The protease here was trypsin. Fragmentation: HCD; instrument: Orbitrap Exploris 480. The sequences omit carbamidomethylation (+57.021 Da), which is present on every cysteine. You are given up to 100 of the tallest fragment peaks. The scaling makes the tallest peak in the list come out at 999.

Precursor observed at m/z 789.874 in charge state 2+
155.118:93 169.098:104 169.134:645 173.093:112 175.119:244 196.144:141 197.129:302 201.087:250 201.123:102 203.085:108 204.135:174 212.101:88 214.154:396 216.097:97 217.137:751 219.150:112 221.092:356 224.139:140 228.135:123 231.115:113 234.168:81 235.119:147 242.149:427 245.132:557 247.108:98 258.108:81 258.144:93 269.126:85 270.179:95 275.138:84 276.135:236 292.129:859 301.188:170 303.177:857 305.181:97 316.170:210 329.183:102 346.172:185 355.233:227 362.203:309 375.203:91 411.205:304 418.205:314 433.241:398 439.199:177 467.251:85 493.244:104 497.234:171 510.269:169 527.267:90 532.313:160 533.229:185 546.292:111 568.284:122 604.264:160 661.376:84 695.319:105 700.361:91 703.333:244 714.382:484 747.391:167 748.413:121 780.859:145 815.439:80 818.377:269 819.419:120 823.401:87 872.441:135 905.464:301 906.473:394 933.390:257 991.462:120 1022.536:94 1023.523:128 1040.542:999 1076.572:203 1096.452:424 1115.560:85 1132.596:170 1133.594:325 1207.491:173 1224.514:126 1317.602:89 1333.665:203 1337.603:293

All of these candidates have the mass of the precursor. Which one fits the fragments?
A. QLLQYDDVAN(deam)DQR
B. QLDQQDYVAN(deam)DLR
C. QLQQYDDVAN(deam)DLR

Candidate A, QLLQYDDVAN(deam)DQR. Matched b and y ions per candidate: 13 for A, 3 for B and 3 for C.

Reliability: confident, 99%
Annotation:
y1: 175.119
a2: 214.154
b2-H2O: 224.139
b2: 242.149
y2: 303.177
b3: 355.233
y3: 418.205
y4: 533.229
y5: 604.264
y6: 703.333
precursor-H2O(2+): 780.859
y7: 818.377
y8: 933.390
y9: 1096.452
y10-NH3: 1207.491
y10: 1224.514
y11: 1337.603